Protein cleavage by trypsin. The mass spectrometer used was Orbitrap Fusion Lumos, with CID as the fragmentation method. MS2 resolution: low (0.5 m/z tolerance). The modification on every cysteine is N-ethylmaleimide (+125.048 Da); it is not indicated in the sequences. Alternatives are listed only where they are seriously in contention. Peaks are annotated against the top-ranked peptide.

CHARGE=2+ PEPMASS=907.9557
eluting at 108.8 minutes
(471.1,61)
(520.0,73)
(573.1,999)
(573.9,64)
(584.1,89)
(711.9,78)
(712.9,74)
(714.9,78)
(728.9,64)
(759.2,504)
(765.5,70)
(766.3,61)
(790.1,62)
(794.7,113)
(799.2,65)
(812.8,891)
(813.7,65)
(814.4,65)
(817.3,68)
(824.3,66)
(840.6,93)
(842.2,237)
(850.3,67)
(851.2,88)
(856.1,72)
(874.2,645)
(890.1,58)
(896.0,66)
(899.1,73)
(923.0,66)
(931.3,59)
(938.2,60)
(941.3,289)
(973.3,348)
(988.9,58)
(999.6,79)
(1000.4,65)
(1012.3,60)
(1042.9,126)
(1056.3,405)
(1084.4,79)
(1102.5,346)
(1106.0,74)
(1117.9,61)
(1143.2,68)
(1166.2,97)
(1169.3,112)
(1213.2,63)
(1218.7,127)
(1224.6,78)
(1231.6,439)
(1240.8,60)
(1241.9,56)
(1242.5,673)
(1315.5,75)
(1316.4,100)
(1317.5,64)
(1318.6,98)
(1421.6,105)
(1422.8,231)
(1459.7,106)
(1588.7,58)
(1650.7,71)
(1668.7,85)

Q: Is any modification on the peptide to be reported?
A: No.

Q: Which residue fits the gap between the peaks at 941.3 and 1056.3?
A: The residue matching the gap of 115.0 is aspartate (D), residue mass 115.0.

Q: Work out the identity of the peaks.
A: 573.1 [y5] | 759.2 [y6] | 874.2 [y7] | 973.3 [y8] | 1102.5 [y9] | 1231.6 [y10] | 1459.7 [y12] | 1588.7 [y13] | 794.7 [y13++] | 851.2 [y14++] | 471.1 [b4] | 584.1 [b5] | 842.2 [b7] | 941.3 [b8] | 1056.3 [b9] | 1242.5 [b10] | 1668.7 [b14] | 1084.4 [y9-H2O] | 824.3 [b7-H2O] | 1650.7 [b14-H2O] | 573.9 [y5 iso1]

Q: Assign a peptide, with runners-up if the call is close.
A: LLEDLEEVDWPESIK - 99%

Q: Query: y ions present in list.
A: y5, y6, y7, y8, y9, y10, y12, y13 and y14.

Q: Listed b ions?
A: b4, b5, b7, b8, b9, b10 and b14.

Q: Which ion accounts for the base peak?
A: Peak at m/z 573.1, assigned y5: the last 5 residues (PESIK), charge 1+.

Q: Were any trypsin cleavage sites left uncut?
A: Zero.